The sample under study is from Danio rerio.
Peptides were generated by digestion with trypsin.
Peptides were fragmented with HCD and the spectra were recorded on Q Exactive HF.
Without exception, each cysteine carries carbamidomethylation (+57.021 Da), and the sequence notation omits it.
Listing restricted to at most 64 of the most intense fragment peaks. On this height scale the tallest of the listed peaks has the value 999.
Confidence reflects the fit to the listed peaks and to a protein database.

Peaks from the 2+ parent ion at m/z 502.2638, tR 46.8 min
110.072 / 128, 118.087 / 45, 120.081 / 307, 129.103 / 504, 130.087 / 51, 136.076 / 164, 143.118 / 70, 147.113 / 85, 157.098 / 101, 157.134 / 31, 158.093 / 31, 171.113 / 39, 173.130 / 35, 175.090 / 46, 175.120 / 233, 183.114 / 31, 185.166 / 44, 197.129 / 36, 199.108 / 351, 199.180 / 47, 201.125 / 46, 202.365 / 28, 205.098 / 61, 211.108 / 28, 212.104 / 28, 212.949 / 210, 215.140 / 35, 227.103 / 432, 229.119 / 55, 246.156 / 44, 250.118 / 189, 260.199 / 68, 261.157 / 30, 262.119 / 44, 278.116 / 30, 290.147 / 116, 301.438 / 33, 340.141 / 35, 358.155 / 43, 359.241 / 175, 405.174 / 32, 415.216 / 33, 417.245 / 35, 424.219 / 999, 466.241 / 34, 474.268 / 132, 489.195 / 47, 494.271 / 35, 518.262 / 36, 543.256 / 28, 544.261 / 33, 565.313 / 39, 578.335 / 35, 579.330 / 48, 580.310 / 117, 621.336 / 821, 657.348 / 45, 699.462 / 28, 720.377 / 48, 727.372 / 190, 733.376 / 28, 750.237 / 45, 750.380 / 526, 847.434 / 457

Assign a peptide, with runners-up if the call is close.
GVPEFDIAR (99%)

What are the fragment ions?
424.219 is y7++; 621.336 is y5; 750.380 is y6; 129.103 is a2; 847.434 is y7; 227.103 is internal PE; 199.108 is internal PE-CO; 120.081 is immonium F; 175.120 is y1; 359.241 is y3; 474.268 is y4; 157.098 is b2; 229.119 is internal DI; 489.195 is internal PEFD; 201.125 is internal DI-CO; 246.156 is y2; 197.129 is internal VP; 415.216 is y7-H2O++; 158.093 is y1-NH3

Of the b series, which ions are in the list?
b2.

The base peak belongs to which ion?
At m/z 424.219: y7++, corresponding to the last 7 residues (PEFDIAR), charge 2+.

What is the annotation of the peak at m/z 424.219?
The ion observed at m/z 424.219 is y7++. It represents the last 7 residues (PEFDIAR), charge 2+.